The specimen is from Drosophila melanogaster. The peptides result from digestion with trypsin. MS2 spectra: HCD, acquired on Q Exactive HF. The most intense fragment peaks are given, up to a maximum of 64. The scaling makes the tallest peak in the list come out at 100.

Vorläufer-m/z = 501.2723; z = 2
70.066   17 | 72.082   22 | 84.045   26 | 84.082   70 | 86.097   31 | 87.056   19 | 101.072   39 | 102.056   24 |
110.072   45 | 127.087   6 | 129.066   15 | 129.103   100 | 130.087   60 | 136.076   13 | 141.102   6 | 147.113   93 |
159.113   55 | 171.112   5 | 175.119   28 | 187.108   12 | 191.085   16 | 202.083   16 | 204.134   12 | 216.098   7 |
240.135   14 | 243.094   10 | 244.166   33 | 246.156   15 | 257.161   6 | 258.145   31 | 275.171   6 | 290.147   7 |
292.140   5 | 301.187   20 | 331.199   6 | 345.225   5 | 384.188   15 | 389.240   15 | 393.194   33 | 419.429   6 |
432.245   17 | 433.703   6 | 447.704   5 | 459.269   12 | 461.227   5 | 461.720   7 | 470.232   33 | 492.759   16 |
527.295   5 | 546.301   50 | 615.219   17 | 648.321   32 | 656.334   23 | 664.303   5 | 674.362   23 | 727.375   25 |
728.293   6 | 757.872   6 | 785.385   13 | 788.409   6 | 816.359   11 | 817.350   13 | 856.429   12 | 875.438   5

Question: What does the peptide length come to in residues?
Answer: The peptide has 8 residues.

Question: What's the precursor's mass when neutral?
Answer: 1000.530 Da; that is (m/z − 1.00728) times 2.

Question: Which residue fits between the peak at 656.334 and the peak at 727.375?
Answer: Between the peaks lies a gap of 71.041, matching alanine (A), for which the residue mass is 71.037.

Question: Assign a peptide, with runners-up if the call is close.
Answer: RLEQEAQK (confidence 0.95)

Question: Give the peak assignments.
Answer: y1-18 129.10; y1 147.11; Imm-K-17 84.08; y1-17 130.09; Imm-Q 101.07; y2-17 258.15; Imm-L/I 86.10; Imm-E-18 84.05; b6 727.38; Imm-E 102.06; b5 656.33; prec-17^2+ 492.76; y2-18 257.16; y2 275.17; b4 527.30

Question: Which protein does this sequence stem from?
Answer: Big bang, isoform C (bbg, Q9VUE8), residues 1088 to 1095.

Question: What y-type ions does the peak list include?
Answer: y1 and y2.